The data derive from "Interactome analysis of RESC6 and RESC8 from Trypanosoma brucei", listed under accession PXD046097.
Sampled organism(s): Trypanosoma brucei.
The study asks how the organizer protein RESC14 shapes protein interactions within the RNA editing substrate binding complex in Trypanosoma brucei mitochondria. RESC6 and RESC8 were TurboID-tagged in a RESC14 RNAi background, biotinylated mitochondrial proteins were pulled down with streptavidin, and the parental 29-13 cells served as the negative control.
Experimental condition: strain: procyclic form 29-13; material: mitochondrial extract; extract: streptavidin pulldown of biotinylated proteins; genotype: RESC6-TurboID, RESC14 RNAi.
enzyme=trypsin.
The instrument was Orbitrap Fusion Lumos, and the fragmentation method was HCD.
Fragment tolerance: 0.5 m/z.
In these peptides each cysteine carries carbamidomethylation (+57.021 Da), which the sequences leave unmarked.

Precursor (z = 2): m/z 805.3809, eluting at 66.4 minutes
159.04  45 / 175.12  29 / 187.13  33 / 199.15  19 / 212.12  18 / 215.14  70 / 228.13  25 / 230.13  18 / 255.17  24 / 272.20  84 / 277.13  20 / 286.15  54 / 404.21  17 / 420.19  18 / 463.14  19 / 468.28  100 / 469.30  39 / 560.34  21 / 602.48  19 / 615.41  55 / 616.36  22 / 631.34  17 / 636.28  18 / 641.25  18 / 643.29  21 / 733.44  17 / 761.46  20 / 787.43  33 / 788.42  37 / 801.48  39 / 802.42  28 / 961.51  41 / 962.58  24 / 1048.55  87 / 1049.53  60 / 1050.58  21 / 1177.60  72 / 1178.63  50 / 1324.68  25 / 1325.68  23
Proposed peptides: {"VDAFESCWFPVPR": 0.99}
PTMs: only the fixed ones
Chemical formula: C75H104N18O20S
Precursor mass error: +4.8 ppm
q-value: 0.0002
Protein match: Uncharacterized protein (Tb09.211.2200, Q38DT7)
Position in protein: 192-204
Residues the ladder does not order: V1-D2, P10-V11
Interpreted peaks:
- y4, 468.28
- y8, 1048.55
- y2, 272.20
- y9, 1177.60
- b2, 215.14
- y8 13C, 1049.53
- y5, 615.41
- b3, 286.15
- y9 13C, 1178.63
- imm(W), 159.04
- y7, 961.51
- y4 13C, 469.30
- y6, 801.48
- a2, 187.13
- y1, 175.12
- y10, 1324.68
- y2-NH3, 255.17
- y7 13C, 962.58
- y10 13C, 1325.68
- y5 13C, 616.36
- b6-H2O, 631.34